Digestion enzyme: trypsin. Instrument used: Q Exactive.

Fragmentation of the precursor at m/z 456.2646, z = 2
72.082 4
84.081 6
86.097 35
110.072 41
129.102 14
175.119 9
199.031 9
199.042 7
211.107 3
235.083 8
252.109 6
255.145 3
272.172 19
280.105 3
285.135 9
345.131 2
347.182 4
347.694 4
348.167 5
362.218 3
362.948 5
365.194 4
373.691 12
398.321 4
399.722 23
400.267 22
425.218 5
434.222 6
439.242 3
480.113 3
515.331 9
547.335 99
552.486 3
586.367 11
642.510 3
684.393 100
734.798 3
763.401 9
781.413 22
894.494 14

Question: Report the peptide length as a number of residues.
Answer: 7 residues long.

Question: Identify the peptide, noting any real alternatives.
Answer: INHFKPR (confidence 99%)

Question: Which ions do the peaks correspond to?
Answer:
m/z 175.12: y1
m/z 272.17: y2
m/z 400.27: y3
m/z 547.34: y4
m/z 684.39: y5
m/z 399.72: y6++
m/z 365.19: b3
m/z 255.15: y2-NH3
m/z 781.41: y6-NH3
m/z 211.11: b2-NH3
m/z 347.18: b3-H2O
m/z 348.17: b3-NH3
m/z 252.11: internal-NH
m/z 285.14: internal-HF
m/z 84.08: imm K-NH3
m/z 86.10: imm L/I
m/z 110.07: imm H

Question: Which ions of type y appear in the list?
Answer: y1, y2, y3, y4, y5 and y6.

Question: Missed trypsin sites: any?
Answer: It has none.

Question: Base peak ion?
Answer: m/z: 684.393 | Ion: y5 | Description: the last 5 residues (HFKPR), charge 1+